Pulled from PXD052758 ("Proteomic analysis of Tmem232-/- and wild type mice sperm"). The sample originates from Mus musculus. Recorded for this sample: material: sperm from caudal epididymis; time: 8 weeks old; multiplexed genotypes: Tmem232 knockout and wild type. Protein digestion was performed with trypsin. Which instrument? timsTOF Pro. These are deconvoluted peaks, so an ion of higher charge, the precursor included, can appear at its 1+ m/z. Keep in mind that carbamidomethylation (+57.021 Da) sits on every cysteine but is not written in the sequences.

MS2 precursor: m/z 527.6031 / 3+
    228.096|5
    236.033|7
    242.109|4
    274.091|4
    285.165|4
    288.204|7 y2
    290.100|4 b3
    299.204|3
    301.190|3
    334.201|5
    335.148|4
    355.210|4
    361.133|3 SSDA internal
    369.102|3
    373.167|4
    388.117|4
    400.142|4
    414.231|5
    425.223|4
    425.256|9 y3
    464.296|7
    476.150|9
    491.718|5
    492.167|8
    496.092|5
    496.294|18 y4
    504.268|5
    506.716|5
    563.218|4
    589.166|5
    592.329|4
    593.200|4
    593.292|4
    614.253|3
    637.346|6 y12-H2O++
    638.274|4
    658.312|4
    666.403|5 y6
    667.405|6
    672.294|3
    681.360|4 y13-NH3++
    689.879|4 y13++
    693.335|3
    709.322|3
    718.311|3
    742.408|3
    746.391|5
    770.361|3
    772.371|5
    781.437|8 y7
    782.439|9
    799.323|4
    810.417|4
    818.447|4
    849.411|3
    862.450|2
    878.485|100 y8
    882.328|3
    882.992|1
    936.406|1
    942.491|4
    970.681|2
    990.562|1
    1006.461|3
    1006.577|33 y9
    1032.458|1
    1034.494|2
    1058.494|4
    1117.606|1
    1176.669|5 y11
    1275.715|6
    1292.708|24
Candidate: DSSDAVKPDGIAHIR, 0.99
Precursor error: -5.0 ppm
Intensity explained: 44%
Bond coverage: 10 of 14
Species: Mus musculus
Neutral mass: 1579.787 Da
Specificity: one end was not made by the enzyme
Residues the ladder does not order: D1-S2, A5-V6, G10-I11, I14-R15